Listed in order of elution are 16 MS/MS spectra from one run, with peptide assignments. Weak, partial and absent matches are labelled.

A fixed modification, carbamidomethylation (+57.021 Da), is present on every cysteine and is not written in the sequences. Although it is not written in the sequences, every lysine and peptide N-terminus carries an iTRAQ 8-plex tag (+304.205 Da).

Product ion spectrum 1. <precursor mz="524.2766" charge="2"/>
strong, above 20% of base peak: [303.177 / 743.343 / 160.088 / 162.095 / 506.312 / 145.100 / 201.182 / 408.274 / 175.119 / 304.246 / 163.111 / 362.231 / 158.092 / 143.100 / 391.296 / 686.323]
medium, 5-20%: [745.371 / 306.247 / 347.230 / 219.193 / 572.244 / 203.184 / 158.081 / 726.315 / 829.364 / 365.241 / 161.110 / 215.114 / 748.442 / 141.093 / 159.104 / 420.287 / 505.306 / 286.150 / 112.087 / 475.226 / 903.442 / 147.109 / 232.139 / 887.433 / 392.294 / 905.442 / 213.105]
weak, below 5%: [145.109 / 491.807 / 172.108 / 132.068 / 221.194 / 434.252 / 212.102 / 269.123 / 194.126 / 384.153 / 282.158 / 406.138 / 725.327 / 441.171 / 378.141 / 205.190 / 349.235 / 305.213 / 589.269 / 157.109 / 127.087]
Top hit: GPNGDAGR [firm, 99%]
Modified residues: only the fixed ones; Monoisotopic mass: 1046.5412 Da; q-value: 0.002; Source protein: Collagen alpha-2(I) chain (COL1A2, P08123); Residues: 433-440
Interpreted peaks:
| m/z | ion |
|---|---|
| 175.119 | y(1) |
| 232.139 | y(2) |
| 303.177 | y(3) |
| 475.226 | y(5) |
| 589.269 | y(6) |
| 686.323 | y(7) |
| 362.231 | b(1) |
| 745.371 | b(5) |
| 157.109 | y(1)-H2O |
| 158.092 | y(1)-NH3 |
| 215.114 | y(2)-NH3 |
| 286.150 | y(3)-NH3 |
| 572.244 | y(6)-NH3 |
| 269.123 | internal-PNG |
| 384.153 | internal-PNGD |
| 112.087 | immonium R-NH3 |
| 305.213 | cleaved tag |

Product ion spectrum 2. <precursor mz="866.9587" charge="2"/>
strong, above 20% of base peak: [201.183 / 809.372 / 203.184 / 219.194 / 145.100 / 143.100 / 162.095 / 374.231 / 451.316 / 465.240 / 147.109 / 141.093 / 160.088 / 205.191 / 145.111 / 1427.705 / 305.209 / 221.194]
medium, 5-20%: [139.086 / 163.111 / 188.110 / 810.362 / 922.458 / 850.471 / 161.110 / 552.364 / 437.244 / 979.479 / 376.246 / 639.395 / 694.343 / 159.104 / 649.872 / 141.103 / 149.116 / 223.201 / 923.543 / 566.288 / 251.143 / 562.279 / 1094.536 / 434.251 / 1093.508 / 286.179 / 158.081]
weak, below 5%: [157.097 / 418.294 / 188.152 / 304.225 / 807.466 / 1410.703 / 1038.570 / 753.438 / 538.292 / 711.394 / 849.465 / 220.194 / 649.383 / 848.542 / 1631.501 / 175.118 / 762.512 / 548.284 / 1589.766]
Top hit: CTQDLGNSTK via the M+1 peak [firm, 99%]
Modified residues: only the fixed ones; Monoisotopic mass: 1730.9083 Da; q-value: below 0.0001; Source protein: Talin-1 (TLN1, Q9Y490); Residues: 1087-1096
Interpreted peaks:
| m/z | ion |
|---|---|
| 451.316 | y(1) |
| 552.364 | y(2) |
| 639.395 | y(3) |
| 753.438 | y(4) |
| 923.543 | y(6) |
| 1038.570 | y(7) |
| 465.240 | b(1) |
| 566.288 | b(2) |
| 694.343 | b(3) |
| 809.372 | b(4) |
| 922.458 | b(5) |
| 979.479 | b(6) |
| 437.244 | a(1) |
| 538.292 | a(2) |

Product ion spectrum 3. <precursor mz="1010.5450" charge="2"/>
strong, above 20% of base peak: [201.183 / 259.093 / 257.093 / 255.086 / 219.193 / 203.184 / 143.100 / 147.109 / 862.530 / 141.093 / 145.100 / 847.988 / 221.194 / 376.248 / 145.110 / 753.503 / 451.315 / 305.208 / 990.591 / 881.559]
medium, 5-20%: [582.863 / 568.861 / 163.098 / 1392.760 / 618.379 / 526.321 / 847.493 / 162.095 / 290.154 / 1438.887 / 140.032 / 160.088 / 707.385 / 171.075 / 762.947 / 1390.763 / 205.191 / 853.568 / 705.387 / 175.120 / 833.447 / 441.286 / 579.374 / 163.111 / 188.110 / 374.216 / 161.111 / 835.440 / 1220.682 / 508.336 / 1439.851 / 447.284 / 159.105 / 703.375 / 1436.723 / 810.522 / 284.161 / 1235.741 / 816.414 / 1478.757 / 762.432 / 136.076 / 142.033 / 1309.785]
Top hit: unassigned

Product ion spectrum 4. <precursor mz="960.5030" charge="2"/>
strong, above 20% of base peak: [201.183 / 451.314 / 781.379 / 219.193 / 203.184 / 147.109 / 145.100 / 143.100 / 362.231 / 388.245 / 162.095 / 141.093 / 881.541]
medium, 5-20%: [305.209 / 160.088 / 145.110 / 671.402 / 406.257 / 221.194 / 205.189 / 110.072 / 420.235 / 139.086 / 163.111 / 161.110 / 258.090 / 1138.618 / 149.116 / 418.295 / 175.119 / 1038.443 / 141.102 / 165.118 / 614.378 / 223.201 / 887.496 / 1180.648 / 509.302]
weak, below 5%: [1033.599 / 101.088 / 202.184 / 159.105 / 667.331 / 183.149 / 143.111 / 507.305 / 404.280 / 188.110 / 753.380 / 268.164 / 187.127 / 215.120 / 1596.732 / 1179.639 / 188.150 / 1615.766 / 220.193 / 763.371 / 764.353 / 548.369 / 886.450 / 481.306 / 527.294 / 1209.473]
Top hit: TTCNPCPLGYK via the M+1 peak [firm, 99%]
Modified residues: only the fixed ones; Monoisotopic mass: 1917.9902 Da; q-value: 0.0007; Source protein: von Willebrand factor (VWF, P04275); Residues: 2622-2632
Interpreted peaks:
| m/z | ion |
|---|---|
| 451.314 | y(1) |
| 614.378 | y(2) |
| 671.402 | y(3) |
| 881.541 | y(5) |
| 1138.618 | y(7) |
| 406.257 | b(1) |
| 507.305 | b(2) |
| 667.331 | b(3) |
| 781.379 | b(4) |
| 1038.443 | b(6) |
| 763.371 | b(4)-H2O |
| 764.353 | b(4)-NH3 |
| 753.380 | a(4) |
| 305.209 | cleaved tag |

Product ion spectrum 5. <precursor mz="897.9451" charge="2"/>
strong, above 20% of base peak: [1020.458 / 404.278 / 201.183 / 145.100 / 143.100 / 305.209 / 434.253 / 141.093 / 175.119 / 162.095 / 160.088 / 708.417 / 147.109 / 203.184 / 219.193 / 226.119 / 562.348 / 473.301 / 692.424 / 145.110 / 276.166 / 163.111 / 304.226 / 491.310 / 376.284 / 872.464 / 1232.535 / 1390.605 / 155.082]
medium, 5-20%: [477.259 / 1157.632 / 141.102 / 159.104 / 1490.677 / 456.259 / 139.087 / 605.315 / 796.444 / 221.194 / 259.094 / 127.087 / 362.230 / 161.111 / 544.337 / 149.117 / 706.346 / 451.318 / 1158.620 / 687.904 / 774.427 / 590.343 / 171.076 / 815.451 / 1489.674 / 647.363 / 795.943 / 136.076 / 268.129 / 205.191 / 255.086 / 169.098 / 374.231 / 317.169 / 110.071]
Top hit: VSAPDGPCPTGFER via the M+1 peak [fair, 75%]
Interpreted peaks:
| m/z | ion |
|---|---|
| 175.119 | y(1) |
| 706.346 | y(6) |
| 1020.458 | y(9) |
| 1232.535 | y(11) |
| 1390.605 | y(13) |
| 404.278 | b(1) |
| 491.310 | b(2) |
| 562.348 | b(3) |
| 774.427 | b(5) |
| 473.301 | b(2)-H2O |
| 544.337 | b(3)-H2O |
| 376.284 | a(1) |
| 305.209 | cleaved tag |

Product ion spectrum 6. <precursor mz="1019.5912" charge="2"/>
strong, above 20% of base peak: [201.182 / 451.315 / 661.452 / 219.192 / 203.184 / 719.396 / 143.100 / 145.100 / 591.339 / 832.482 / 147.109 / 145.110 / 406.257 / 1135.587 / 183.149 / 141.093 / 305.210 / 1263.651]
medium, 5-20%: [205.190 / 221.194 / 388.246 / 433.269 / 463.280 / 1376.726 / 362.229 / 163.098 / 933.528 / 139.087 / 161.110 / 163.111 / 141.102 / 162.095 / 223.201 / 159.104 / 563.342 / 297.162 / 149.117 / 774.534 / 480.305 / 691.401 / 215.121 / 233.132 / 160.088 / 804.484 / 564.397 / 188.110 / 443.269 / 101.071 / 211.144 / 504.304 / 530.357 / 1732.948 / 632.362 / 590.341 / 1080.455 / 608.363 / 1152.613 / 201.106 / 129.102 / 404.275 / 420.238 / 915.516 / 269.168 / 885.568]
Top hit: TGQQLTSDQLPIK via the M+1 peak [firm, 99%]
Modified residues: only the fixed ones; Monoisotopic mass: 2036.1727 Da; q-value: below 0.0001; Source protein: Target of Nesh-SH3 (ABI3BP, Q7Z7G0); Residues: 1017-1029
Interpreted peaks:
| m/z | ion |
|---|---|
| 451.315 | y(1) |
| 564.397 | y(2) |
| 661.452 | y(3) |
| 774.534 | y(4) |
| 406.257 | b(1) |
| 463.280 | b(2) |
| 591.339 | b(3) |
| 719.396 | b(4) |
| 832.482 | b(5) |
| 933.528 | b(6) |
| 1135.587 | b(8) |
| 1263.651 | b(9) |
| 1376.726 | b(10) |
| 885.568 | y(5)-NH3 |
| 915.516 | b(6)-H2O |
| 563.342 | a(3) |
| 691.401 | a(4) |
| 804.484 | a(5) |
| 101.071 | immonium Q |
| 305.210 | cleaved tag |

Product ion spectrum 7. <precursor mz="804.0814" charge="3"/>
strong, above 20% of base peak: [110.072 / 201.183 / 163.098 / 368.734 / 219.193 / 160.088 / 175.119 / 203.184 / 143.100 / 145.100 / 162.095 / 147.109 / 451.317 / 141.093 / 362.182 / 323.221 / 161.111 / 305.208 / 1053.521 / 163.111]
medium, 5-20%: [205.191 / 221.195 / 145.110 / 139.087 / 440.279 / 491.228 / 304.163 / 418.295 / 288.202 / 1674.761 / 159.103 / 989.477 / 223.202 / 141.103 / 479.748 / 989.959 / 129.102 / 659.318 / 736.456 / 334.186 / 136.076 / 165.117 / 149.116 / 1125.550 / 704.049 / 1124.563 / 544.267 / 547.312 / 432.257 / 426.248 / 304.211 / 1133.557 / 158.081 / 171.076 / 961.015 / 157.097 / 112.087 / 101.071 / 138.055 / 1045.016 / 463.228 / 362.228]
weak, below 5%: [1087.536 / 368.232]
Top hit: Q(-17.03)LHEYETELEDERK [tentative, 45%]
Interpreted peaks:
| m/z | ion |
|---|---|
| 451.317 | y(1) |
| 304.211 | y(2) 2+ |
| 736.456 | y(3) |
| 368.734 | y(3) 2+ |
| 426.248 | y(4) 2+ |
| 547.312 | y(6) 2+ |
| 479.748 | b(5) 2+ |
| 1087.536 | b(6) |
| 544.267 | b(6) 2+ |
| 659.318 | b(8) 2+ |
| 1674.761 | b(11) |
| 989.477 | y(13)-NH3 2+ |
| 110.072 | immonium H |
| 112.087 | immonium R-NH3 |
| 136.076 | immonium Y |

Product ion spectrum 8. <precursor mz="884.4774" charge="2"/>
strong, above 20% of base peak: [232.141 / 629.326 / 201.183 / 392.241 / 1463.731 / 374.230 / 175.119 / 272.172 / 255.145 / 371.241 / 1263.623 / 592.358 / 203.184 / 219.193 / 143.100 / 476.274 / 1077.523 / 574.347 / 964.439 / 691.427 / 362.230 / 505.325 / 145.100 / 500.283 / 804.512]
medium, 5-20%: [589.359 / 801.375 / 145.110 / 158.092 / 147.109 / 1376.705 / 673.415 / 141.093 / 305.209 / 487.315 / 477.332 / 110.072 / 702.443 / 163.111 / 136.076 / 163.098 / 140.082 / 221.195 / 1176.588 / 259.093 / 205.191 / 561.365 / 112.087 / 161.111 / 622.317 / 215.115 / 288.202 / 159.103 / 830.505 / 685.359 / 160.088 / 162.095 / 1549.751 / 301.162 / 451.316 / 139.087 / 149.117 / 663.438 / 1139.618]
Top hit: SISVLYGDEEVPR [firm, 99%]
Modified residues: only the fixed ones; Monoisotopic mass: 1766.9357 Da; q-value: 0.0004; Source protein: Filamin-A (FLNA, P21333); Residues: 1520-1532; Cleavage: one end was not made by the enzyme
Interpreted peaks:
| m/z | ion |
|---|---|
| 175.119 | y(1) |
| 272.172 | y(2) |
| 371.241 | y(3) |
| 500.283 | y(4) |
| 629.326 | y(5) |
| 801.375 | y(7) |
| 964.439 | y(8) |
| 1077.523 | y(9) |
| 1176.588 | y(10) |
| 1263.623 | y(11) |
| 1376.705 | y(12) |
| 392.241 | b(1) |
| 505.325 | b(2) |
| 592.358 | b(3) |
| 691.427 | b(4) |
| 804.512 | b(5) |
| 1139.618 | b(8) |
| 158.092 | y(1)-NH3 |
| 255.145 | y(2)-NH3 |
| 487.315 | b(2)-H2O |
| 574.347 | b(3)-H2O |
| 673.415 | b(4)-H2O |
| 477.332 | a(2) |
| 663.438 | a(4) |
| 259.093 | internal-EE |
| 112.087 | immonium R-NH3 |
| 136.076 | immonium Y |

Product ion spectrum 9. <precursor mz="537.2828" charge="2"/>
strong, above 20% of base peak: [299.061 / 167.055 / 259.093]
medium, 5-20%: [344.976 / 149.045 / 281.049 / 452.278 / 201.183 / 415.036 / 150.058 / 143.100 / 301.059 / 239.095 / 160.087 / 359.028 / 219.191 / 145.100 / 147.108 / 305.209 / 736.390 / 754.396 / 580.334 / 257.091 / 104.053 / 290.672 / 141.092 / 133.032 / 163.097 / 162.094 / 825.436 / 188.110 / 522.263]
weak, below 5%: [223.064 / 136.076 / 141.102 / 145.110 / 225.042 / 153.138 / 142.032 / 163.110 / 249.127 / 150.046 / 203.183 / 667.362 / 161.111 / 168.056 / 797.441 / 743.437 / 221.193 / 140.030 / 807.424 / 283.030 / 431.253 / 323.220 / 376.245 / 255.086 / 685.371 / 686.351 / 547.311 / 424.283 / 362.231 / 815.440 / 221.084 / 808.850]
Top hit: FQSSAVM [fair, 80%]
Interpreted peaks:
| m/z | ion |
|---|---|
| 150.058 | y(1) |
| 249.127 | y(2) |
| 452.278 | b(1) |
| 580.334 | b(2) |
| 667.362 | b(3) |
| 754.396 | b(4) |
| 825.436 | b(5) |
| 736.390 | b(4)-H2O |
| 807.424 | b(5)-H2O |
| 424.283 | a(1) |
| 797.441 | a(5) |
| 104.053 | immonium M |
| 305.209 | cleaved tag |

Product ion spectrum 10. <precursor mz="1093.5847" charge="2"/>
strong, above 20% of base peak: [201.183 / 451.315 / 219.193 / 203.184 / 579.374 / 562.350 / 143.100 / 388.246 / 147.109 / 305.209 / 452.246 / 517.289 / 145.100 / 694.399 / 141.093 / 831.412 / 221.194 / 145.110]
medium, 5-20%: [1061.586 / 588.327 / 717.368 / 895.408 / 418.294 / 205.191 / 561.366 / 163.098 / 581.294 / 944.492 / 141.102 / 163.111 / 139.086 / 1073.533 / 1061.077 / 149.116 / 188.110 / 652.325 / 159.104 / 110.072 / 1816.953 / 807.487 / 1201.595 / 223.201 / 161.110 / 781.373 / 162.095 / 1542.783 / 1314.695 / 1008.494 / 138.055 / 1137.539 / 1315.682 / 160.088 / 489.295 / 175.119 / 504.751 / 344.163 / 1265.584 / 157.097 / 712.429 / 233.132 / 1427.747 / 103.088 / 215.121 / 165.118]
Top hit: M(+15.99)EAENLEQLIDQK via the M+1 peak [firm, 99%]
Modified residues: oxidation on M1; Monoisotopic mass: 2184.1558 Da; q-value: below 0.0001; Source protein: Laminin subunit gamma-1 (LAMC1, P11047); Residues: 1291-1303
Interpreted peaks:
| m/z | ion |
|---|---|
| 451.315 | y(1) |
| 579.374 | y(2) |
| 694.399 | y(3) |
| 807.487 | y(4) |
| 452.246 | b(1) |
| 581.294 | b(2) |
| 652.325 | b(3) |
| 781.373 | b(4) |
| 895.408 | b(5) |
| 1008.494 | b(6) |
| 1137.539 | b(7) |
| 1265.584 | b(8) |
| 561.366 | y(2)-H2O |
| 562.350 | y(2)-NH3 |
| 517.289 | b(2)-CH4SO |
| 588.327 | b(3)-CH4SO |
| 717.368 | b(4)-CH4SO |
| 831.412 | b(5)-CH4SO |
| 944.492 | b(6)-CH4SO |
| 1073.533 | b(7)-CH4SO |
| 1201.595 | b(8)-CH4SO |
| 1542.783 | b(11)-CH4SO |
| 1061.077 | parent-CH4SO 2+ |
| 305.209 | cleaved tag |
| 1061.586 | parent-CH4SO 2+ isotope |

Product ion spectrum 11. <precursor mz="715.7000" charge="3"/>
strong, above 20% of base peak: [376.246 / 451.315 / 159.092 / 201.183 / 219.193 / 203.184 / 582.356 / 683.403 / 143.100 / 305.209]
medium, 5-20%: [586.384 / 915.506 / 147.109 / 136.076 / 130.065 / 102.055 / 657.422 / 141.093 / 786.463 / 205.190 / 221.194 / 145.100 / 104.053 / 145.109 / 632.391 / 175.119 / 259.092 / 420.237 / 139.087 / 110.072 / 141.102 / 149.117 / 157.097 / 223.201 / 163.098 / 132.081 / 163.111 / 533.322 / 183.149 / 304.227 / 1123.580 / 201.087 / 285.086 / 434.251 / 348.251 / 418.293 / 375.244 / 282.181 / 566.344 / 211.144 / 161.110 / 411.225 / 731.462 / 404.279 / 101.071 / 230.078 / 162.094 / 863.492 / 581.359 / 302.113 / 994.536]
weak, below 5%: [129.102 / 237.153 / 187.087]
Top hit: APLAEEWDNMTMK via the M+1 peak [fair, 75%]; APLAEEWDN(+0.98)MTMK [speculative, 20%]
A deamidated peptide is hard to tell from a heavier isotope of the unmodified one.
Source protein: Amine oxidase [flavin-containing] B (MAOB, P27338); Residues: 137-149
Interpreted peaks under the best match:
| m/z | ion |
|---|---|
| 451.315 | y(1) |
| 582.356 | y(2) |
| 683.403 | y(3) |
| 376.246 | b(1) |
| 586.384 | b(3) |
| 657.422 | b(4) |
| 786.463 | b(5) |
| 915.506 | b(6) |
| 348.251 | a(1) |
| 282.181 | internal-PLA |
| 411.225 | internal-PLAE |
| 102.055 | immonium E |
| 104.053 | immonium M |
| 159.092 | immonium W |
| 305.209 | cleaved tag |

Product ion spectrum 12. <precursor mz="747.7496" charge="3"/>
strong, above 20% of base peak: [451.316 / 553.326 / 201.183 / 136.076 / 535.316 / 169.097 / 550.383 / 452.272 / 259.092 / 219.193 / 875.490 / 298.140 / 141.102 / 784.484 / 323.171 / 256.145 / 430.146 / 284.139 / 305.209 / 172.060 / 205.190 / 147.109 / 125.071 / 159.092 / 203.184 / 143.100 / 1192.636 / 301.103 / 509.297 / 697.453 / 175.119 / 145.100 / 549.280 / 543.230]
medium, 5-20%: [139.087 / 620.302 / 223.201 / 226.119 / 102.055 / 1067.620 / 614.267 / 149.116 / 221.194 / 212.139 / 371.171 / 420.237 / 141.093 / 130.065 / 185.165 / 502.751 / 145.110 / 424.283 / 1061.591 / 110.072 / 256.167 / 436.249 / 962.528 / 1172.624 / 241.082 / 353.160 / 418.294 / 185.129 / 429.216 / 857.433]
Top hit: FTPPQPAEPWSFVK via the M+2 peak [firm, 99%]
Modified residues: only the fixed ones; Monoisotopic mass: 2238.2298 Da; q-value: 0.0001; Source protein: Liver carboxylesterase 1 (CES1, P23141); Residues: 65-78
Interpreted peaks:
| m/z | ion |
|---|---|
| 451.316 | y(1) |
| 550.383 | y(2) |
| 697.453 | y(3) |
| 784.484 | y(4) |
| 1067.620 | y(6) |
| 553.326 | b(2) |
| 875.490 | b(5) |
| 1172.624 | b(8) |
| 535.316 | b(2)-H2O |
| 424.283 | a(1) |
| 298.140 | internal-PAE |
| 323.171 | internal-PPQ |
| 353.160 | internal-PWS-H2O |
| 371.171 | internal-PWS |
| 620.302 | internal-PPQPAE |
| 102.055 | immonium E |
| 159.092 | immonium W |
| 305.209 | cleaved tag |

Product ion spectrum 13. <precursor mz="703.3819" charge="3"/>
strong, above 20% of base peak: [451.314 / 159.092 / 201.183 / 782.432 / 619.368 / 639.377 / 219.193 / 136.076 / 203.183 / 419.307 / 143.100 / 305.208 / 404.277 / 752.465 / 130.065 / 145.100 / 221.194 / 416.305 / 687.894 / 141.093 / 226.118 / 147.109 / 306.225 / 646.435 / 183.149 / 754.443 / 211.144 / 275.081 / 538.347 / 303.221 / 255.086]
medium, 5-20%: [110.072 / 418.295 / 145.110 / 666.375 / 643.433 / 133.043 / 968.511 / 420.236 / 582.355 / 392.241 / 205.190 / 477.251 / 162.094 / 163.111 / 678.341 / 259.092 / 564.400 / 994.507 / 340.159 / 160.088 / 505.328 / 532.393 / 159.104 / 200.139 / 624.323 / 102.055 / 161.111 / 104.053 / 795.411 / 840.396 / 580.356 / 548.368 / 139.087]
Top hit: SLNYWCNLLGMK via the M+1 peak [firm, 99%]
Modified residues: only the fixed ones; Monoisotopic mass: 2106.1216 Da; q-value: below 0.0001; Source protein: Glyoxalase domain-containing protein 4 (GLOD4, Q9HC38); Residues: 166-177
Interpreted peaks:
| m/z | ion |
|---|---|
| 451.314 | y(1) |
| 582.355 | y(2) |
| 639.377 | y(3) |
| 752.465 | y(4) |
| 392.241 | b(1) |
| 505.328 | b(2) |
| 619.368 | b(3) |
| 782.432 | b(4) |
| 968.511 | b(5) |
| 104.053 | immonium M |
| 133.043 | immonium C(cam) |
| 136.076 | immonium Y |
| 159.092 | immonium W |

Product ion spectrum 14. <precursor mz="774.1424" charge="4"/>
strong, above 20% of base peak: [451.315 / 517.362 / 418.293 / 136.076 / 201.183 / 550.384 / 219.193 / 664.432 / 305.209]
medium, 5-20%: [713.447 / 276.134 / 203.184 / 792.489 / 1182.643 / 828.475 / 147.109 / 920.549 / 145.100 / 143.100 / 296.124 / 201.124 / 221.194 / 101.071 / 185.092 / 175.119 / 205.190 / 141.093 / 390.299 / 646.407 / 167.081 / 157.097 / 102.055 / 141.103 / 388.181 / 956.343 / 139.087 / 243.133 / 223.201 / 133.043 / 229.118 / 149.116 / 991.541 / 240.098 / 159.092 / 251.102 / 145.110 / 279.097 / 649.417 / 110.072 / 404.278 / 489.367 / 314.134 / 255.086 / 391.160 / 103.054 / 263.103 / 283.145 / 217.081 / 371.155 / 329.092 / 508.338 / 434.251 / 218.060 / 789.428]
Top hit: LVFQQFDLEPSEGCFYDYVK via the M+1 peak [firm, 99%]
Modified residues: only the fixed ones; Monoisotopic mass: 3091.5462 Da; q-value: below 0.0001; Source protein: Complement C1r subcomponent (C1R, P00736); Residues: 58-77
Interpreted peaks:
| m/z | ion |
|---|---|
| 451.315 | y(1) |
| 550.384 | y(2) |
| 713.447 | y(3) |
| 828.475 | y(4) |
| 991.541 | y(5) |
| 418.293 | b(1) |
| 517.362 | b(2) |
| 664.432 | b(3) |
| 792.489 | b(4) |
| 920.549 | b(5) |
| 1182.643 | b(7) |
| 390.299 | a(1) |
| 489.367 | a(2) |
| 157.097 | internal-PS-CO |
| 167.081 | internal-PS-H2O |
| 185.092 | internal-PS |
| 201.124 | internal-DL-CO |
| 217.081 | internal-SE |
| 218.060 | internal-GC |
| 229.118 | internal-DL |
| 243.133 | internal-LE |
| 251.102 | internal-YD-CO |
| 263.103 | internal-FD |
| 276.134 | internal-FQ |
| 279.097 | internal-YD |
| 296.124 | internal-EPS-H2O |
| 314.134 | internal-EPS |
| 371.155 | internal-PSEG |
| 391.160 | internal-QFD |
| 101.071 | immonium Q |
| 102.055 | immonium E |
| 133.043 | immonium C(cam) |
| 136.076 | immonium Y |
| 305.209 | cleaved tag |

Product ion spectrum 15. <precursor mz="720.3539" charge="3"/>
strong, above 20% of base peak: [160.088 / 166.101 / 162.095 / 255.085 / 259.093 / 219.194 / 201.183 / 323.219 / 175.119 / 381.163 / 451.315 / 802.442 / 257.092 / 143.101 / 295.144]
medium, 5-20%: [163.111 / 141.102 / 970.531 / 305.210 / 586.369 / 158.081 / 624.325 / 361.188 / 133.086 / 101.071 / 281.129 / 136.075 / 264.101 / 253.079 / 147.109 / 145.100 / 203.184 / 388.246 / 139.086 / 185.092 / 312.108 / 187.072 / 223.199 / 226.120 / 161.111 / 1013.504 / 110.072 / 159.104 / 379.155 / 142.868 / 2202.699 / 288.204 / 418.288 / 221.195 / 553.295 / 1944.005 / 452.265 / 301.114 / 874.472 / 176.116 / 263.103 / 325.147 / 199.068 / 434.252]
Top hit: M(+15.99)TAFDADDPATDNALLR via the M+2 peak [good, 85%]
Modified residues: oxidation on M1; Monoisotopic mass: 2156.0363 Da; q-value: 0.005; Source protein: Cadherin-13 (CDH13, P55290); Residues: 267-283
Interpreted peaks:
| m/z | ion |
|---|---|
| 175.119 | y(1) |
| 288.204 | y(2) |
| 586.369 | y(5) |
| 802.442 | y(7) |
| 970.531 | y(9) |
| 553.295 | b(2) |
| 624.325 | b(3) |

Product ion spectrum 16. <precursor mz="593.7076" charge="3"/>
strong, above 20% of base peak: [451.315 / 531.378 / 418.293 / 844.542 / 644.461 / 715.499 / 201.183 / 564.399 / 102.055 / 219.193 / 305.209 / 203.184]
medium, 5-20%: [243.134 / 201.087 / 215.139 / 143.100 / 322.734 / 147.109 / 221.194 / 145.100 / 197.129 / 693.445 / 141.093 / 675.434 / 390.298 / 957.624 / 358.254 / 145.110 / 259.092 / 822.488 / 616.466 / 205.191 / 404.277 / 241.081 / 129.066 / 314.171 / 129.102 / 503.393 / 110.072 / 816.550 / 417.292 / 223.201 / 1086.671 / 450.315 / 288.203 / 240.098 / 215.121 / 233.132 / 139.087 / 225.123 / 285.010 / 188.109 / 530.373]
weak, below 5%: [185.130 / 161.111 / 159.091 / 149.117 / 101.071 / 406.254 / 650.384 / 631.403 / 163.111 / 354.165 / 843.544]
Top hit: ILLAELEQ(+0.98)LK [firm, 99%]
Modified residues: deamidation on Q8; Monoisotopic mass: 1778.1015 Da; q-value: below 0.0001; Source protein: Vimentin (VIM, P08670); Residues: 130-139
Interpreted peaks:
| m/z | ion |
|---|---|
| 451.315 | y(1) |
| 564.399 | y(2) |
| 693.445 | y(3) |
| 822.488 | y(4) |
| 418.293 | b(1) |
| 531.378 | b(2) |
| 644.461 | b(3) |
| 715.499 | b(4) |
| 844.542 | b(5) |
| 957.624 | b(6) |
| 1086.671 | b(7) |
| 675.434 | y(3)-H2O |
| 390.298 | a(1) |
| 616.466 | a(3) |
| 816.550 | a(5) |
| 185.130 | internal-LA |
| 201.087 | internal-AE |
| 215.139 | internal-EL-CO |
| 225.123 | internal-EL-H2O |
| 241.081 | internal-EQ(+0.98)-H2O |
| 243.134 | internal-EL |
| 259.092 | internal-EQ(+0.98) |
| 314.171 | internal-LAE |
| 102.055 | immonium E |
| 305.209 | cleaved tag |

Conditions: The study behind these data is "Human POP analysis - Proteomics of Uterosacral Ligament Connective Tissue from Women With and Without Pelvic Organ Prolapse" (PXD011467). Sample source (organism): Homo sapiens. Conditions of this sample: material: uterosacral ligament connective tissue. The sample was digested using trypsin. Measurements were performed with Q Exactive as the instrument.